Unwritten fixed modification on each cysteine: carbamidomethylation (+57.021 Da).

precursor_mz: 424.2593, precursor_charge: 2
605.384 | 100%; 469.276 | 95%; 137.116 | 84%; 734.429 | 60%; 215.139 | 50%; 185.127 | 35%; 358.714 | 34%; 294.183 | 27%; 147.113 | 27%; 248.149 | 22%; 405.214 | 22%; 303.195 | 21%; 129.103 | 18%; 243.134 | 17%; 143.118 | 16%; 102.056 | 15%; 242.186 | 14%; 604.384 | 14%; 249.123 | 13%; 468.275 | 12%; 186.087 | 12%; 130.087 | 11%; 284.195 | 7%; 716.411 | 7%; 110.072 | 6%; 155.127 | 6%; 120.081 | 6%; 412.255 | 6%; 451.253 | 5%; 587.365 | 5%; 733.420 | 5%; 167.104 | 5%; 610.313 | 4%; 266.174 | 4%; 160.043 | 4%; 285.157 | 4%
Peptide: IEK[Label:13C(6)15N(2)]GQVR[Label:13C(6)15N(4)]
Confidence: 99%
Mods: a heavy SILAC label on K3 and a heavy SILAC label on R7
Molecular formula: C23[13C]12H64N6[15N]6O11
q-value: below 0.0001
Precursor neutral mass: 846.504 Da
Annotation: y5 at 605.384 | y4 at 469.276 | y6 at 734.429 | a2 at 215.139 | y1 at 185.127 | y6-H2O^2+ at 358.714 | y5^2+ at 303.195 | b2 at 243.134 | Imm-E at 102.056 | int. GQ at 186.087 | y2 at 284.195 | y6-H2O at 716.411 | y3 at 412.255 | int. GQV at 285.157

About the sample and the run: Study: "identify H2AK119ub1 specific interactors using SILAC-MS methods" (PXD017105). Material from Homo sapiens was analysed. Recorded for this sample: strain: HEK293T; material: nuclear extract pull-down; extract: mononucleosome pull-down, in-gel digest; bait: H2AK119ub1 mononucleosome and unmodified H2A mononucleosome mixed. Cleavage enzyme: trypsin. Setup: Q Exactive, HCD.